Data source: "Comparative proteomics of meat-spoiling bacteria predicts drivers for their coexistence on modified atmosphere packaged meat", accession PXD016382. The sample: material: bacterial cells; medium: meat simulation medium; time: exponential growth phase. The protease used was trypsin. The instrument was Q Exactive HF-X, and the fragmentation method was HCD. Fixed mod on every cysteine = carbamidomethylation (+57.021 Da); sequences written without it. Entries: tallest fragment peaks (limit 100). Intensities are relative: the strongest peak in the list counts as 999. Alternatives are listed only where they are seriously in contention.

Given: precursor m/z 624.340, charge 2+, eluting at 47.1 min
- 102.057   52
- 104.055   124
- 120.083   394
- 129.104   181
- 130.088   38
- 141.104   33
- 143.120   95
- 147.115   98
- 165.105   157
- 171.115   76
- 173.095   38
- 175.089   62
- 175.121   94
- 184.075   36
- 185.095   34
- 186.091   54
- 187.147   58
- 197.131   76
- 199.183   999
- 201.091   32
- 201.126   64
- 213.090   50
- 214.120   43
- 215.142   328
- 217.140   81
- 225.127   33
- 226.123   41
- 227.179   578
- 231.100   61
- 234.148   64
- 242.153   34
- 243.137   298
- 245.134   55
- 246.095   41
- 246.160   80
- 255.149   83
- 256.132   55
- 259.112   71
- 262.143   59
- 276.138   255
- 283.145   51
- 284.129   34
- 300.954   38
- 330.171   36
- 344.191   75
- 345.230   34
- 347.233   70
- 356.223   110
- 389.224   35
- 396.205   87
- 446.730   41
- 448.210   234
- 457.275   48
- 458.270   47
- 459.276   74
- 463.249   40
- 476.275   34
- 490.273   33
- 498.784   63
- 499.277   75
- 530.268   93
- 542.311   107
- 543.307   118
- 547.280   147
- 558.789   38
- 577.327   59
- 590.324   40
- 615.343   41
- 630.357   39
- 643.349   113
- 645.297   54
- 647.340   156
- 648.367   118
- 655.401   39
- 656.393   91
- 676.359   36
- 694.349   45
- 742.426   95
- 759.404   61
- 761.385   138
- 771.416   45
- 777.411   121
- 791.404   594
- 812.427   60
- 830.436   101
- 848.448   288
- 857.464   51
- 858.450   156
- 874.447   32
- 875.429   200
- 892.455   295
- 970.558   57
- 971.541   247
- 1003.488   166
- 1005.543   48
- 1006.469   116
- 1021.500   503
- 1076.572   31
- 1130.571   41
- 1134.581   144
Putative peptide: ILETPFVGEDK (confidence 0.99)
Monoisotopic mass: 1246.6445 Da
Bonds covered: 9 of 10
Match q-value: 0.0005
Protein match: Probable endonuclease 4 (nfo, A0A1D2KD27)
Protein's organism: Brochothrix thermosphacta
Peaks accounted for:
147.115	y1
262.143	y2
448.210	y4
547.280	y5
694.349	y6
791.404	y7
396.205	y7^2
892.455	y8
446.730	y8^2
1021.500	y9
1134.581	y10
227.179	b2
356.223	b3
457.275	b4
129.104	y1-H2O
130.088	y1-NH3
874.447	y8-H2O
875.429	y8-NH3
1003.488	y9-H2O
558.789	y10-H2O^2
199.183	a2
213.090	int(ET-H2O)
215.142	int(LE-CO)
225.127	int(LE-H2O)
231.100	int(ET)
243.137	int(LE)
245.134	int(PF)
530.268	int(PFVGE)
645.297	int(PFVGED)
102.057	imm E
120.083	imm F